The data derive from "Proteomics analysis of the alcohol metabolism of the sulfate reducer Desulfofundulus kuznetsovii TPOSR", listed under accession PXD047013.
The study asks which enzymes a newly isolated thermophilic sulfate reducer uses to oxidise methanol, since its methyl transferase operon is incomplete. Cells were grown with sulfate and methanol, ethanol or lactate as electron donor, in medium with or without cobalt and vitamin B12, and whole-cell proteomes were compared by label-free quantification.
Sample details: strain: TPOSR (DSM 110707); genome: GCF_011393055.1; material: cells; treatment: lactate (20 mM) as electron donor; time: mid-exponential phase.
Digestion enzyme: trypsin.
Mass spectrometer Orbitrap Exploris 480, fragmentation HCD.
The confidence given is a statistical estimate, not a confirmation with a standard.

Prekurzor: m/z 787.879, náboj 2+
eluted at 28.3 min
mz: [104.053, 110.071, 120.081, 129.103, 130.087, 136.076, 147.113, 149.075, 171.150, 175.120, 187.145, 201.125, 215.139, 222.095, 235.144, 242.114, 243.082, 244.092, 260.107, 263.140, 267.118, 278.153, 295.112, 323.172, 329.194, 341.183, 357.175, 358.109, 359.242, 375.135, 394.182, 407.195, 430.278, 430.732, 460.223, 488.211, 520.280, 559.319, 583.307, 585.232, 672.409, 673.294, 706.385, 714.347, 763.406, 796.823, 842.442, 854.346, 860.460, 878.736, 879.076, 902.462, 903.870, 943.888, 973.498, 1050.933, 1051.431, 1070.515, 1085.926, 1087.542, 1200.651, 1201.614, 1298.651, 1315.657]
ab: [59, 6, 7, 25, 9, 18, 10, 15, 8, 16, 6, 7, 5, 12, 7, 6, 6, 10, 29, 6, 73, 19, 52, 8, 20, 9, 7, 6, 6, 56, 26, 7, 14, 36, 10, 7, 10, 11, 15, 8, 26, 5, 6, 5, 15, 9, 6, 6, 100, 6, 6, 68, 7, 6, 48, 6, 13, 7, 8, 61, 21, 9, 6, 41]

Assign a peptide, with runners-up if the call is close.
* MQDLNAN[+0.9840]DIEAAIR (95%)

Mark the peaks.
immonium M (104.053); y1 (175.120); b2-NH3 (243.082); internal QD (244.092); b2 (260.107); internal QDL (357.175); b3-NH3 (358.109); y3 (359.242); b3 (375.135); y4 (430.278); y5 (559.319); b5-NH3 (585.232); y6 (672.409); b6 (673.294); y8 (902.462); y9 (973.498); y10-NH3 (1070.515); y10 (1087.542); y12 (1315.657)

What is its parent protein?
Large ribosomal subunit protein uL11 (rplK, A0A1M6LZB5, Desulfofundulus thermosubterraneus), residues 113 to 126.